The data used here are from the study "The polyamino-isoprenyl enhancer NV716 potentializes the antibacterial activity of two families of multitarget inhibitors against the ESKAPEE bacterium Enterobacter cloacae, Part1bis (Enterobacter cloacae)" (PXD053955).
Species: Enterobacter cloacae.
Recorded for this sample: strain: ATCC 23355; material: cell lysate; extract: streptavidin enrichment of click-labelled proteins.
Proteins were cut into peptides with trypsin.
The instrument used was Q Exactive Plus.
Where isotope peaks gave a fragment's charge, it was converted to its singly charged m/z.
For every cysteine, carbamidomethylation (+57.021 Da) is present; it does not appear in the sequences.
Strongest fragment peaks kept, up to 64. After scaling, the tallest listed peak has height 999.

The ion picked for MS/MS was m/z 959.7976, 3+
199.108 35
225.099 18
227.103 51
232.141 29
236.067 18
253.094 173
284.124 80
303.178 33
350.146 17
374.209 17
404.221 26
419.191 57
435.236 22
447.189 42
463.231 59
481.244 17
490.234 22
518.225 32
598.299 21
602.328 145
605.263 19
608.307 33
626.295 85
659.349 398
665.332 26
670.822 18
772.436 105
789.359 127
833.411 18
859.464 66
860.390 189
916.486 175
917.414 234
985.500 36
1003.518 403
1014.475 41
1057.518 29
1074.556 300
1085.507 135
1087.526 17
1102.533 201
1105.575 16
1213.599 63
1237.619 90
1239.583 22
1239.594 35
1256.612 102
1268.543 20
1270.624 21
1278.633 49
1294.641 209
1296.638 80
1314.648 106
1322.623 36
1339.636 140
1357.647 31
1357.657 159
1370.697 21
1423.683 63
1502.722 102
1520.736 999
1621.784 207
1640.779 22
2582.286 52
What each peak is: 232.141 y2 | 303.178 y3 | 602.328 y6 | 659.349 y7 | 772.436 y8 | 859.464 y9 | 916.486 y10 | 1003.518 y11 | 1074.556 y12 | 1237.619 y13 | 1294.641 y14 | 1423.683 y15 | 1520.736 y16 | 1621.784 y17 | 253.094 b2 | 350.146 b3 | 463.231 b4 | 626.295 b5 | 789.359 b6 | 860.390 b7 | 917.414 b8 | 1014.475 b9 | 1085.507 b10 | 1256.612 b11 | 1357.657 b12 | 1640.779 b15 | 985.500 y11-H2O | 1502.722 y16-H2O | 1239.583 b11-NH3 | 1339.636 b12-H2O | 670.822 b12-NH3++ | 225.099 a2 | 435.236 a4 | 598.299 a5 | 1057.518 a10 | 199.108 int(TP) | 227.103 int(PE) | 284.124 int(PEG) | 374.209 int(PIY) | 447.189 int(PEGY) | 518.225 int(PEGYA) | 608.307 int(PIYYA) | 665.332 int(PIYYAG)
Top hit: DHPIYYAGPAK[Carbamyl]TPEGYASGSLGPTTAGR
ID confidence: fairly high
Lower-ranked matches: none found
Modifications: carbamylation on K11; Chemical formula: C127H189N35O42; Theoretical neutral mass: 2876.3729 Da; Error: -0.7 ppm; Backbone bonds with an ion: 23 of 27; Observed mass: 2876.371 Da; Order not fixed by the main ion series: D1-H2, P23-T25, G27-R28